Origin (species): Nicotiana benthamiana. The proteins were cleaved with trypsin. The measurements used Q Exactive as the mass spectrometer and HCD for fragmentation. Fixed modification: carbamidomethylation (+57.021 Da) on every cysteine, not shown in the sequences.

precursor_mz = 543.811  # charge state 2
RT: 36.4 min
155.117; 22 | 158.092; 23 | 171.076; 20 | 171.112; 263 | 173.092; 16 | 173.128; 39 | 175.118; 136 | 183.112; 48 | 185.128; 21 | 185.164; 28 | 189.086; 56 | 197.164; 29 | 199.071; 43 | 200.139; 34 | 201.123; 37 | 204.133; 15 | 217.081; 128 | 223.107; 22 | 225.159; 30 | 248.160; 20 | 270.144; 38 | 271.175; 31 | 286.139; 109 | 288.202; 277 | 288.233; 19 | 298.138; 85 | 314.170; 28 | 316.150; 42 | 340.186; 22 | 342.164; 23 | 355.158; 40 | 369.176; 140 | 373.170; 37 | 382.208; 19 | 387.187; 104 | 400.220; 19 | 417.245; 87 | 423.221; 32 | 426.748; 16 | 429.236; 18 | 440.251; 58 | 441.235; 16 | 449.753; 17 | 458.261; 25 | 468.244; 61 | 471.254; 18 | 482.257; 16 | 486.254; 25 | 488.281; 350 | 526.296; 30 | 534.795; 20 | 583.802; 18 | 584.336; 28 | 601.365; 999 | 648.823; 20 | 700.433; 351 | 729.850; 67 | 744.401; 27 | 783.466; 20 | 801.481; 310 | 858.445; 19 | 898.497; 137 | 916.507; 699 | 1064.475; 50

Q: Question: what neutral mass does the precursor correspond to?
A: It is 1085.607 Da, since (m/z − 1.00728) × 2 gives that value.

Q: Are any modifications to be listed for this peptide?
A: No.

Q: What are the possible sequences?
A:
- EVSAVLEAIR - 0.90
- ESVAVLEAIR - 0.05
The order of two neighbouring residues is in doubt.

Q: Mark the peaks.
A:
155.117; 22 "?" | 158.092; 23 "y1-NH3" | 171.076; 20 "?" | 171.112; 263 "internal AV" | 173.092; 16 "?" | 173.128; 39 "?" | 175.118; 136 "y1" | 183.112; 48 "?" | 185.128; 21 "internal AI" | 185.164; 28 "?" | 189.086; 56 "?" | 197.164; 29 "?" | 199.071; 43 "?" | 200.139; 34 "?" | 201.123; 37 "a2" | 204.133; 15 "?" | 217.081; 128 "?" | 223.107; 22 "?" | 225.159; 30 "?" | 248.160; 20 "?" | 270.144; 38 "?" | 271.175; 31 "y2-NH3" | 286.139; 109 "?" | 288.202; 277 "y2" | 288.233; 19 "?" | 298.138; 85 "b3-H2O" | 314.170; 28 "internal LEA" | 316.150; 42 "b3" | 340.186; 22 "?" | 342.164; 23 "?" | 355.158; 40 "?" | 369.176; 140 "b4-H2O" | 373.170; 37 "?" | 382.208; 19 "?" | 387.187; 104 "b4" | 400.220; 19 "?" | 417.245; 87 "?" | 423.221; 32 "?" | 426.748; 16 "?" | 429.236; 18 "?" | 440.251; 58 "?" | 441.235; 16 "?" | 449.753; 17 "?" | 458.261; 25 "a5" | 468.244; 61 "b5-H2O" | 471.254; 18 "y4-NH3" | 482.257; 16 "?" | 486.254; 25 "b5" | 488.281; 350 "y4" | 526.296; 30 "?" | 534.795; 20 "?" | 583.802; 18 "?" | 584.336; 28 "y5-NH3" | 601.365; 999 "y5" | 648.823; 20 "?" | 700.433; 351 "y6" | 729.850; 67 "?" | 744.401; 27 "?" | 783.466; 20 "?" | 801.481; 310 "?" | 858.445; 19 "?" | 898.497; 137 "?" | 916.507; 699 "?" | 1064.475; 50 "?"

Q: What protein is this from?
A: Uncharacterized protein LOC104239475 (LOC104239475, A0A1U7XND2, Nicotiana sylvestris), residues 359 to 368; the same sequence is also encoded elsewhere (other genes: 1).

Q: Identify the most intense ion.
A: m/z 601.365 = y5; the last 5 residues (LEAIR), charge 1+.

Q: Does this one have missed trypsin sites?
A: Zero.

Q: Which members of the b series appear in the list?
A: b3, b4 and b5.